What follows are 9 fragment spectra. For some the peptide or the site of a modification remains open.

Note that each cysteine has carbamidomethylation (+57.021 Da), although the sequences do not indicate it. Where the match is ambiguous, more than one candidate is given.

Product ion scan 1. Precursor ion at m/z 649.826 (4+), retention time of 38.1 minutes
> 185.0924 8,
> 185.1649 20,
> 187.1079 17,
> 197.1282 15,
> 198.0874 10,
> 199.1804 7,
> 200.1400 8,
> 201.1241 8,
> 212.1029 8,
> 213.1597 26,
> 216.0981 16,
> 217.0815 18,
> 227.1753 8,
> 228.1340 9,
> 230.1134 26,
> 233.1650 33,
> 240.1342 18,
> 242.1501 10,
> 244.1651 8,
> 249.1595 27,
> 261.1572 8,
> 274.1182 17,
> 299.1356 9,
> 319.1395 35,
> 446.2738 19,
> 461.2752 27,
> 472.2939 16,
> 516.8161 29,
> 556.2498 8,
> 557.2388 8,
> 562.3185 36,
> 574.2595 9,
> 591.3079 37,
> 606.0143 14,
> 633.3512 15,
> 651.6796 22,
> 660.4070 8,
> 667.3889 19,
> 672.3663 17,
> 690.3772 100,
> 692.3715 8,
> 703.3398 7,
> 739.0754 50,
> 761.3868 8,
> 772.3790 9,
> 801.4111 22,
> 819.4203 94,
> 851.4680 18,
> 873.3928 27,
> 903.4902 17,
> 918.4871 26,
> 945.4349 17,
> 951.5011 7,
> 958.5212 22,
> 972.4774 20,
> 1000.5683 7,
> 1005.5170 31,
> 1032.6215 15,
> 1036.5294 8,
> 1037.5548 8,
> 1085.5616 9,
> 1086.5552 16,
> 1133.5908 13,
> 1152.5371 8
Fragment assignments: y5 at 461.2752, y6 at 562.3185, y7 at 633.3512, y8 at 690.3772, y9 at 819.4203, y10 at 918.4871, y11 at 1005.5170, b3 at 319.1395, y8-H2O at 672.3663, y9-H2O at 801.4111, b6-H2O at 574.2595, int GSA-H2O at 198.0874, int GAT-H2O at 212.1029, int GSA at 216.0981, int GAT at 230.1134
Sequence: NGFSSVQATQLQTTQSVEGATGSAVK
ID confidence: strong
Monoisotopic mass: 2595.2776 Da; Matched intensity: 39%; Bond coverage: 8 of 25

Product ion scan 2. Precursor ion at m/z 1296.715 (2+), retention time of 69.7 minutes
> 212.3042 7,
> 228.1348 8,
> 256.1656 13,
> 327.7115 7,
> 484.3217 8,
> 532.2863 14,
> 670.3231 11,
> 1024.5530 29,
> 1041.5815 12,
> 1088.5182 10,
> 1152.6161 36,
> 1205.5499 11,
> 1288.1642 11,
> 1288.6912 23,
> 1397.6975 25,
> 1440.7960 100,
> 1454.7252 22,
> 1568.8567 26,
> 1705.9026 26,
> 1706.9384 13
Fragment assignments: y13 at 1440.7960, y14 at 1568.8567, y15 at 1705.9026, b3 at 256.1656, b10 at 1024.5530, b11 at 1152.6161, y4-H2O at 484.3217, int VQ at 228.1348
Sequence: GVVVQGLSFHQPASAEQLLEILTR
ID confidence: weak

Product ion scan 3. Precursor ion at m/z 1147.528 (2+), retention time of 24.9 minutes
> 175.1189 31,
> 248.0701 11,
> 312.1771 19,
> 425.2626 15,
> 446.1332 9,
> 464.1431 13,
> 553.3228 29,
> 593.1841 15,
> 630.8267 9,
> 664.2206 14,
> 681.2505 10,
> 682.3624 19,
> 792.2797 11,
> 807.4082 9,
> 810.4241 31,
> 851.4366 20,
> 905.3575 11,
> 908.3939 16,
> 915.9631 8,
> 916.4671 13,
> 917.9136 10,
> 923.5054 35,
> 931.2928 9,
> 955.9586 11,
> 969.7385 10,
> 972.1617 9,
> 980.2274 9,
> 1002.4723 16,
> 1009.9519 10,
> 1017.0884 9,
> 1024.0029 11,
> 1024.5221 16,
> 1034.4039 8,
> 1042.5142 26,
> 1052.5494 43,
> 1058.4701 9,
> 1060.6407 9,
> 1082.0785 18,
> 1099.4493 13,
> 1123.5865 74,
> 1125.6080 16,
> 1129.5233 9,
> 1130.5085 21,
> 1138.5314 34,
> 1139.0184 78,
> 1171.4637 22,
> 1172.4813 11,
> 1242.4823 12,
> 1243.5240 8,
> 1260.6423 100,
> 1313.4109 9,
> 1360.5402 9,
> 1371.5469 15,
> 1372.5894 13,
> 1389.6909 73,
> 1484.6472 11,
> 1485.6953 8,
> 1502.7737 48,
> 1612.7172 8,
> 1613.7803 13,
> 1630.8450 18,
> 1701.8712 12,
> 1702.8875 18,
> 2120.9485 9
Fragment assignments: y1 at 175.1189, y2 at 312.1771, y3 at 425.2626, y4 at 553.3228, y5 at 682.3624, y6 at 810.4241, y7 at 923.5054, y8 at 1052.5494, y9 at 1123.5865, y10 at 1260.6423, y10++ at 630.8267, y11 at 1389.6909, y12 at 1502.7737, y13 at 1630.8450, y14 at 1701.8712, y14++ at 851.4366, y15++ at 915.9631, y17++ at 1024.0029, b2 at 248.0701, b4 at 464.1431, b5 at 593.1841, b6 at 664.2206, b7 at 792.2797, b8 at 905.3575, b9 at 1034.4039, b10 at 1171.4637, b12 at 1371.5469, b13 at 1484.6472, b14 at 1612.7172, y13-NH3 at 1613.7803, y13-NH3++ at 807.4082, b4-H2O at 446.1332, p-H2O++ at 1138.5314, p-NH3++ at 1139.0184, y15++ 13C at 916.4671, y14 13C at 1702.8875
Sequence: CSSEEAQLEHAELQEQLHR
ID confidence: very strong
Monoisotopic mass: 2293.0393 Da; Matched intensity: 73%; Bond coverage: 16 of 18

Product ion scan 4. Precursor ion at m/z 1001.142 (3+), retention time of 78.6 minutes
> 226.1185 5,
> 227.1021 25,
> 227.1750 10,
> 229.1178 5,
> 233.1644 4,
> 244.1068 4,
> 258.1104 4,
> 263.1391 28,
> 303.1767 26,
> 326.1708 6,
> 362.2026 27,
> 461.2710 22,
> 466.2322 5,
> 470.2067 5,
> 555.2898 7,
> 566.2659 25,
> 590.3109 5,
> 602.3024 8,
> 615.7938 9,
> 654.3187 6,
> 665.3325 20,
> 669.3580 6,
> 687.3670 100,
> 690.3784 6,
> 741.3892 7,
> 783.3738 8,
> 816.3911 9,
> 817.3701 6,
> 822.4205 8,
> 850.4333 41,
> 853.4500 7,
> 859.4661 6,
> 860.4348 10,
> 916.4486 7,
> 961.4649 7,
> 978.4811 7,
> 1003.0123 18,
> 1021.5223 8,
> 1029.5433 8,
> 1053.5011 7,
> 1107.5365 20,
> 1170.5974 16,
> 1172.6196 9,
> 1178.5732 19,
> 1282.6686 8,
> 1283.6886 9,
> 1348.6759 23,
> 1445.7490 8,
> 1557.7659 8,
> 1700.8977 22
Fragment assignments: y4 at 362.2026, y6 at 590.3109, y7 at 687.3670, y8 at 850.4333, y9 at 978.4811, y10 at 1107.5365, y11 at 1178.5732, y13 at 1348.6759, b2 at 227.1750, b4 at 461.2710, y7-H2O at 669.3580, y9-NH3 at 961.4649, int PE at 227.1021, int EV at 229.1178, int WG at 244.1068, int EQ at 258.1104, int PEV at 326.1708, int PEWG at 470.2067
Sequence: LLFSAESFCWPEWGLAEQYPEVGTGK
ID confidence: strong
Monoisotopic mass: 3000.4004 Da; Matched intensity: 50%; Bond coverage: 10 of 25

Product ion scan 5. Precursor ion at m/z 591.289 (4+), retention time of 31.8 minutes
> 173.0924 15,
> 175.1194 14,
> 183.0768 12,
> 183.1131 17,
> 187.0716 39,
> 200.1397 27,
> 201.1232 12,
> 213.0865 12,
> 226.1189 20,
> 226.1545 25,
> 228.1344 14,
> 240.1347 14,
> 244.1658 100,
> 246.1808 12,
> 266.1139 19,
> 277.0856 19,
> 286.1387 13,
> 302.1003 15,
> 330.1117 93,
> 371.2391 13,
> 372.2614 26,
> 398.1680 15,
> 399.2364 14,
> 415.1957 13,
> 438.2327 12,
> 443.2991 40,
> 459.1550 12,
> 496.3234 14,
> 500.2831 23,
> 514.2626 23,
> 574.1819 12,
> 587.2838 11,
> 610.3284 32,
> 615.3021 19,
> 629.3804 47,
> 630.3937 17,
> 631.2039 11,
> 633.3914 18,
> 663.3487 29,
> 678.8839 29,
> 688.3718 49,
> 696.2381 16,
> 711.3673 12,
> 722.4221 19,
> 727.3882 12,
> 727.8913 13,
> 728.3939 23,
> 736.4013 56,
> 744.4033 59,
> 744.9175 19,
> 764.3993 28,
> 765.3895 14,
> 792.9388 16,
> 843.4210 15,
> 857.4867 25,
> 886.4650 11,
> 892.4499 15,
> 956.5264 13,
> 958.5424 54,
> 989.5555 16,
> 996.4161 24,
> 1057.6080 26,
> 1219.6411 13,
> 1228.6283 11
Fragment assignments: y2 at 244.1658, y3 at 372.2614, y4 at 443.2991, y5 at 629.3804, y6 at 744.4033, y7 at 857.4867, y8 at 958.5424, y9 at 1057.6080, y12++ at 678.8839, y13++ at 736.4013, y14++ at 792.9388, y2-H2O at 226.1545, y6-NH3 at 727.3882, y13-NH3++ at 727.8913, b2-H2O at 183.0768, b3-H2O at 330.1117, b4-H2O at 459.1550, b5-H2O at 574.1819, b6-H2O at 631.2039, a2 at 173.0924, int VT-H2O at 183.1131, int GE at 187.0716, int AK at 200.1397, int VT at 201.1232, int M(ox)E at 277.0856, int IDG at 286.1387, int EDG at 302.1003, int GNKV at 399.2364, int LDW at 415.1957, y13-NH3++ 13C at 728.3939
Sequence: EAM(ox)EDGEIDGNKVTLDWAKPK
ID confidence: very strong
Monoisotopic mass: 2361.1158 Da; Matched intensity: 59%; Bond coverage: 11 of 20

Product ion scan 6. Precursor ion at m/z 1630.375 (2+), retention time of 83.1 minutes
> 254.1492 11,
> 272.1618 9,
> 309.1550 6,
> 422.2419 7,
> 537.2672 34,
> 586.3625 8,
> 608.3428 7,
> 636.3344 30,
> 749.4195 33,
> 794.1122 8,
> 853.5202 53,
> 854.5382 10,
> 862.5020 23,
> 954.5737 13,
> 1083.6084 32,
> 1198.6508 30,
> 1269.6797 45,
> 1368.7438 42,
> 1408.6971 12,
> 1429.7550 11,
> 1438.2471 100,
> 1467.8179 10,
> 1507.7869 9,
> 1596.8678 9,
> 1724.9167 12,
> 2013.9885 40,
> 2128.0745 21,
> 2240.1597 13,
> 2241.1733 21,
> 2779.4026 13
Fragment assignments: y5 at 586.3625, y8 at 853.5202, y9 at 954.5737, y10 at 1083.6084, y11 at 1198.6508, y12 at 1269.6797, y13 at 1368.7438, y14 at 1467.8179, y15 at 1596.8678, y16 at 1724.9167, y18 at 2013.9885, y20 at 2240.1597, y26++ at 1438.2471, b3 at 272.1618, b3-H2O at 254.1492, int PPN at 309.1550, int IPPN at 422.2419, int PPNID at 537.2672, int PPNIDV at 636.3344, y20 13C at 2241.1733
Sequence: ALSIPPNIDVLLCEQEVVADETPAVQAVLR
ID confidence: strong
Monoisotopic mass: 3258.7170 Da; Matched intensity: 78%; Bond coverage: 14 of 29

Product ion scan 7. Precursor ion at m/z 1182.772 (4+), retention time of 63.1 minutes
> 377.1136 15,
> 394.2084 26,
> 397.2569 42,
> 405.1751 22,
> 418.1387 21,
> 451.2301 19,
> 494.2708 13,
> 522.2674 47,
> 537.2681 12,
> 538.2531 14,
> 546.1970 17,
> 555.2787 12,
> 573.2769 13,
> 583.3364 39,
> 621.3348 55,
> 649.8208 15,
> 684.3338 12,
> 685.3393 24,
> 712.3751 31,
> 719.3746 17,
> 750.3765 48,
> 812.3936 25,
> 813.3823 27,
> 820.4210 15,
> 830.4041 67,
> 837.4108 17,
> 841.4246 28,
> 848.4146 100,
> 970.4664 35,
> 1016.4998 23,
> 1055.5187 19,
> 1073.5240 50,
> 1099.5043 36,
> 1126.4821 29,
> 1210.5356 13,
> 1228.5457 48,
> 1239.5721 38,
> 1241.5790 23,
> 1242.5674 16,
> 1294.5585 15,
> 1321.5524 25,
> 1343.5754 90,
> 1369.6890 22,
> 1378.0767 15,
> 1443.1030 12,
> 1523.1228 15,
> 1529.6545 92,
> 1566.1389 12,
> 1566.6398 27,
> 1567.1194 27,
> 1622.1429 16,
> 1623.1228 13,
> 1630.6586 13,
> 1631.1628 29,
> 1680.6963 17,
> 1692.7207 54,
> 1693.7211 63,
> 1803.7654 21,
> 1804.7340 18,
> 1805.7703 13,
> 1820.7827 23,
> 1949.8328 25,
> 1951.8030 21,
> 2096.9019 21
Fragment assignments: y3 at 397.2569, y4 at 583.3364, y5 at 712.3751, y6 at 841.4246, y7 at 970.4664, y8 at 1099.5043, y9 at 1228.5457, y10 at 1343.5754, y11 at 1529.6545, y12 at 1692.7207, y13 at 1820.7827, y14 at 1949.8328, y15 at 2096.9019, y19++ at 1321.5524, y20++ at 1378.0767, y23++ at 1566.1389, y24++ at 1630.6586, b7 at 848.4146, b9 at 1016.4998, b10 at 1073.5240, b10++ at 537.2681, b13++ at 649.8208, b14 at 1369.6890, b14++ at 685.3393, y9-H2O at 1210.5356, y13-NH3 at 1803.7654, y24-NH3++ at 1622.1429, b7-H2O at 830.4041, b10-H2O at 1055.5187, a7 at 820.4210, int ESC at 377.1136, int PAGPA at 394.2084, int EFQ at 405.1751, int CQE at 418.1387, int PAGPAG at 451.2301, int CQEQ at 546.1970, y23++ 13C at 1566.6398, y24++ 13C at 1631.1628, y12 13C at 1693.7211
Sequence: EKEFQSVPAGPAGAVESCEICQEQFEQYWDEEEEEWHLK
ID confidence: very strong
Monoisotopic mass: 4727.0381 Da; Matched intensity: 69%; Bond coverage: 22 of 38

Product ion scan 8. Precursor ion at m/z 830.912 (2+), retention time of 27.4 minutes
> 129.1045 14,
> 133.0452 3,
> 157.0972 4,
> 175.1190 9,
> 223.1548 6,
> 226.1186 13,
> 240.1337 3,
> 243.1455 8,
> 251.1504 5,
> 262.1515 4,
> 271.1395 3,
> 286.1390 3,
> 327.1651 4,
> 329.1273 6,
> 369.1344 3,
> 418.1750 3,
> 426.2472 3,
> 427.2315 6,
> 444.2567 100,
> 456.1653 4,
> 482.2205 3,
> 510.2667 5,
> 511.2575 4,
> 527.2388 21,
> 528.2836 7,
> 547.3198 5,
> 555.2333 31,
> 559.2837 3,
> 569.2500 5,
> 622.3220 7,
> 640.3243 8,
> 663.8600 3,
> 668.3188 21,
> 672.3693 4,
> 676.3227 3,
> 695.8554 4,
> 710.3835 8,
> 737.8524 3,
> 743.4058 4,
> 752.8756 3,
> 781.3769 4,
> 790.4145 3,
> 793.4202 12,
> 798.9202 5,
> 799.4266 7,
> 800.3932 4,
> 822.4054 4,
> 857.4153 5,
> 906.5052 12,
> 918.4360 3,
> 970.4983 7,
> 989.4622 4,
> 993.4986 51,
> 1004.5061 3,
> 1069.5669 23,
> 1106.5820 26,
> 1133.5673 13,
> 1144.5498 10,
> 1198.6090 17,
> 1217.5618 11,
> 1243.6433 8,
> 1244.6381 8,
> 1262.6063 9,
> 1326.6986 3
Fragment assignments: y1 at 175.1190, y4 at 444.2567, y5 at 559.2837, y6 at 672.3693, y7 at 743.4058, y9 at 993.4986, y10 at 1106.5820, y11 at 1243.6433, y11++ at 622.3220, y13++ at 737.8524, y14++ at 781.3769, b4 at 418.1750, b5 at 555.2333, b6 at 668.3188, b9 at 989.4622, b11 at 1217.5618, y4-H2O at 426.2472, y4-NH3 at 427.2315, b3-H2O at 329.1273, a5 at 527.2388, a6 at 640.3243, p-NH3++ at 822.4054, int HI-CO at 223.1548, int HI at 251.1504, int CAH at 369.1344, int SCAH at 456.1653, int CAHI at 482.2205, y11 13C at 1244.6381
Sequence: VSCAHIYSALDPTAR
ID confidence: very strong
Monoisotopic mass: 1659.8039 Da; Matched intensity: 60%; Bond coverage: 10 of 14

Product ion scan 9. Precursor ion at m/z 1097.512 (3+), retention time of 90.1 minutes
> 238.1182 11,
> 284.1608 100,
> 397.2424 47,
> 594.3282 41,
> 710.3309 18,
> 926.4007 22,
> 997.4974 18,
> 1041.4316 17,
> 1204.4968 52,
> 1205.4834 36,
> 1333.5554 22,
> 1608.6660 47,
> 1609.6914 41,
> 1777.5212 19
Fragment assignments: y5 at 710.3309, y7 at 926.4007, y8 at 1041.4316, y9 at 1204.4968, y12 at 1608.6660, b3 at 284.1608, b4 at 397.2424
Sequence: (ac)-AVALGCAIQASLNQGSVFQEYDTDCEVFR
ID confidence: strong
Monoisotopic mass: 3289.5020 Da; Matched intensity: 62%; Bond coverage: 7 of 28

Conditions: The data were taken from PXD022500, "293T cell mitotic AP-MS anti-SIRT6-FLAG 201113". The sample analysed here came from Homo sapiens. Recorded for this sample: strain: HEK293T; material: cells; treatment: paclitaxel (mitotic arrest); time: mitosis; medium: DMEM with 10% fetal bovine serum; extract: anti-FLAG immunoprecipitation, in-gel digest. Peptides were produced with trypsin as the protease. Data were collected with HCD fragmentation on Q Exactive HF.